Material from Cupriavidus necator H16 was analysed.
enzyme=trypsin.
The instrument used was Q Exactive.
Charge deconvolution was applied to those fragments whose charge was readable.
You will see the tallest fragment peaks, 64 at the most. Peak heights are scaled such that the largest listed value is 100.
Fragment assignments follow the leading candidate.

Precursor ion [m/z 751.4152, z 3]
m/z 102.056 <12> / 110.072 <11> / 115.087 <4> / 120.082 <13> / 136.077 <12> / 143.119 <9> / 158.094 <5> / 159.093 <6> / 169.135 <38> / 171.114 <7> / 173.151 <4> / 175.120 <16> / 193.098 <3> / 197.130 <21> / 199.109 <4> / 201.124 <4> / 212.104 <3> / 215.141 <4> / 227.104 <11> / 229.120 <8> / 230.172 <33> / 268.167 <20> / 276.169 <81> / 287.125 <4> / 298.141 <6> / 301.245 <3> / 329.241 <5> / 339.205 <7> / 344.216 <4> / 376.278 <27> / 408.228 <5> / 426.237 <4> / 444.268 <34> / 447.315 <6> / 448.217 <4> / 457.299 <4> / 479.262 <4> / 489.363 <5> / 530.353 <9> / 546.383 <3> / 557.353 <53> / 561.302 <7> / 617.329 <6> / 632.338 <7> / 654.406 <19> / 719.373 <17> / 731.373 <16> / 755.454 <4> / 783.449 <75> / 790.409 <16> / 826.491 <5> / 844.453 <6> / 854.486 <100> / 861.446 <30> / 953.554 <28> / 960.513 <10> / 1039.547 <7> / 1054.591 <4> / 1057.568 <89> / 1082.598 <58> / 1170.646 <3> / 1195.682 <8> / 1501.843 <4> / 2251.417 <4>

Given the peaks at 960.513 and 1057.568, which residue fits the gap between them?
The gap is 97.055, which matches proline (P), residue mass 97.053.

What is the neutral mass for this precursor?
Multiplying (m/z − 1.00728) by 3 gives a neutral mass of 2251.224 Da.

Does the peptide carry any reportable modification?
Yes, the peptide carries a TMT 6/10/11-plex tag on the N-terminus.

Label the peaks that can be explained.
imm. E = 102.056, int AV-CO = 143.119, y1-NH3 = 158.094, int PV-CO = 169.135, int AV = 171.114, y1 = 175.120, int PV = 197.130, int PE-CO = 199.109, int DL-CO = 201.124, int PE = 227.104, int DL = 229.120, cleaved tag = 230.172, int PVA = 268.167, y2 = 276.169, int PEA = 298.141, a1 = 301.245, b1 = 329.241, int PVAA = 339.205, int PVAAS = 426.237, b2 = 444.268, y4 = 448.217, b3 = 557.353, y5 = 561.302, y6 = 632.338, b4 = 654.406, y7 = 719.373, a5 = 755.454, b5 = 783.449, y8 = 790.409, a6 = 826.491, b6 = 854.486, y9 = 861.446, b7 = 953.554, y10 = 960.513, y11 = 1057.568, b8 = 1082.598, y12 = 1170.646, b9 = 1195.682

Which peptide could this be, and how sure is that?
[TMT6plex]-VDLPEAVEIPVAASAIGDTR (0.99)

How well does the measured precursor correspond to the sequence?
The error is -1.1 ppm, given a calculated m/z of 751.4160.

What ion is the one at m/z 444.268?
The signal at m/z 444.268 is annotated b2: the first 2 residues (VD), charge 1+.

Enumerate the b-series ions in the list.
b1, b2, b3, b4, b5, b6, b7, b8 and b9.